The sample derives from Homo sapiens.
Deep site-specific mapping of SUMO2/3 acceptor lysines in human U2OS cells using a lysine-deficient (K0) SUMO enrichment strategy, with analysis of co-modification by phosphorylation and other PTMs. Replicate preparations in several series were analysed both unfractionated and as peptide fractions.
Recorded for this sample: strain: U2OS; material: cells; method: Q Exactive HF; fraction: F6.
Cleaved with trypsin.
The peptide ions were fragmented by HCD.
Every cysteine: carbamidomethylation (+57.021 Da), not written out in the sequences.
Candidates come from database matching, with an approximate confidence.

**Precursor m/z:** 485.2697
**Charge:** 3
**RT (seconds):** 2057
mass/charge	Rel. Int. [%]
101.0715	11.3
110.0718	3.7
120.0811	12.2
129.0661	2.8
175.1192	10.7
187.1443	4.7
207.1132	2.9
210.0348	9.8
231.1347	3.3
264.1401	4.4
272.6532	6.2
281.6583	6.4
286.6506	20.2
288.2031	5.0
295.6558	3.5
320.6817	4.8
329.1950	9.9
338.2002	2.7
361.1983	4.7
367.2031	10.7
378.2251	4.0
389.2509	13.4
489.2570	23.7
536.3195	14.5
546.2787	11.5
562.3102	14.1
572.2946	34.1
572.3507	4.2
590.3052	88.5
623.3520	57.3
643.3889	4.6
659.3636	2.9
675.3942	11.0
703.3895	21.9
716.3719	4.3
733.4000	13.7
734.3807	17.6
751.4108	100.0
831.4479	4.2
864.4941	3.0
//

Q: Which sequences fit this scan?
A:
#1 RFGQTIQSFTLR, probability 0.99

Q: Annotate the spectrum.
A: 175.1192 -> y1; 288.2031 -> y2; 389.2509 -> y3; 536.3195 -> y4; 623.3520 -> y5; 751.4108 -> y6; 864.4941 -> y7; 361.1983 -> b3; 489.2570 -> b4; 590.3052 -> b5; 295.6558 -> b5(2+); 703.3895 -> b6; 831.4479 -> b7; 733.4000 -> y6-18; 734.3807 -> y6-17; 367.2031 -> y6-18(2+); 572.2946 -> b5-18; 286.6506 -> b5-18(2+); 562.3102 -> a5; 675.3942 -> a6; 101.0715 -> Imm-Q; 120.0811 -> Imm-F

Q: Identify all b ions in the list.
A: b3, b4, b5, b6 and b7.

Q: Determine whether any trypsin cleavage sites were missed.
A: Missed cleavage count: 1; located after R1.

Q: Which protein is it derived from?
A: Neuroepithelial cell-transforming gene 1 protein (NET1, Q7Z628), residues 115 to 126.